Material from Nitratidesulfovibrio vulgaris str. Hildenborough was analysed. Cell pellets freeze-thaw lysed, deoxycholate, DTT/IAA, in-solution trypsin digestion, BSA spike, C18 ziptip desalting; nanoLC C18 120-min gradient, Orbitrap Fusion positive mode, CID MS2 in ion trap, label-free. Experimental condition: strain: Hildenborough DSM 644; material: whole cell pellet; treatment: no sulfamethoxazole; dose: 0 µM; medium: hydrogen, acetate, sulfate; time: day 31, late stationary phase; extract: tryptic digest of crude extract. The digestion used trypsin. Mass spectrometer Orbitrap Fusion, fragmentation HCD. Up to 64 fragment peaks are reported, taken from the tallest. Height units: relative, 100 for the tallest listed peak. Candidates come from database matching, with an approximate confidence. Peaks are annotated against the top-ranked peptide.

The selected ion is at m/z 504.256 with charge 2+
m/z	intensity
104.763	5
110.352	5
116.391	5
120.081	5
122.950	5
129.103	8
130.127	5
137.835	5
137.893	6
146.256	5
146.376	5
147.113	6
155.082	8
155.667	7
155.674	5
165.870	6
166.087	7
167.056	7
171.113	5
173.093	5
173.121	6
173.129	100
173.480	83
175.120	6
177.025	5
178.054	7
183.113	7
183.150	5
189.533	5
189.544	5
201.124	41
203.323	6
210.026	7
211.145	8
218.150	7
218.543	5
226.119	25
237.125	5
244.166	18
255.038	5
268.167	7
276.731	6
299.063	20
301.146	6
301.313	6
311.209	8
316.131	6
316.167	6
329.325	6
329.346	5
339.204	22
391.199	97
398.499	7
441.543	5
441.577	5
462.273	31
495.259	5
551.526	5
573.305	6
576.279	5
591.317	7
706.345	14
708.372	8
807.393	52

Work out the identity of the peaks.
y1 147.113
y2 218.150
y4 462.273
y5 591.317
y6 706.345
y7 807.393
b2 201.124
y1-H2O 129.103
y5-H2O 573.305
b2-H2O 183.113
a2 173.129
int. PFA 316.167
F immonium 120.081

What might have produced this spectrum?
* SLTDEPFAK (0.99)

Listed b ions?
b2.

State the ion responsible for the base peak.
Identity of m/z 173.129: a2 - the first 2 residues (SL), charge 1+, minus CO.